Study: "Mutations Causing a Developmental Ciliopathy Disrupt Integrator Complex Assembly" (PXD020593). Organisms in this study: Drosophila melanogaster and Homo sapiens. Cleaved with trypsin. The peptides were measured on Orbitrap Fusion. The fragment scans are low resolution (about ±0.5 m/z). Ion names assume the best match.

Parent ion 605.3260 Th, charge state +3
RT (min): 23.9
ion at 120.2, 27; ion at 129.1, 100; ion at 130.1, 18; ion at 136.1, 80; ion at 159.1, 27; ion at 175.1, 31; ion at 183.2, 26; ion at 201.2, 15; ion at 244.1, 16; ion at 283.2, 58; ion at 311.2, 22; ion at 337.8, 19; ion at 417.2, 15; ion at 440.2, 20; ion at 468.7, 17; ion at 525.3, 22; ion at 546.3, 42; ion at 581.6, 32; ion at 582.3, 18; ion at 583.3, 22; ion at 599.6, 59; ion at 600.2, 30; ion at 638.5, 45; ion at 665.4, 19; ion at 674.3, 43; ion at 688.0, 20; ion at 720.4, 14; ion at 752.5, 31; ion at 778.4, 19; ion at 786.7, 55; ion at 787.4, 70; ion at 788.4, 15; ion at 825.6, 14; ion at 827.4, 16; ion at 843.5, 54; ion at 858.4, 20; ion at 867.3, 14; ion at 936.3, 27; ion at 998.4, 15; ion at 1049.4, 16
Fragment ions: 175.1 y1, 417.2 y3, 546.3 y4, 674.3 y5, 337.8 y5^2+, 787.4 y6, 858.4 y7, 665.4 y11^2+, 786.7 y13^2+, 843.5 y14^2+, 600.2 b5, 827.4 b7, 583.3 b5-NH3, 599.6 precursor-H2O^3+, 788.4 y6 iso1
Best hit: KLNEDLNEALKELER
Confidence: 0.99
Modified residues: none
Elemental formula: C77H132N22O28
Calculated monoisotopic mass: 1812.9581 Da
Explained intensity: 42%
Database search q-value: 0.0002
From protein: Lamin Dm0 (Lam, P08928)
Protein positions: 180-194
Neutral mass: 1812.956 Da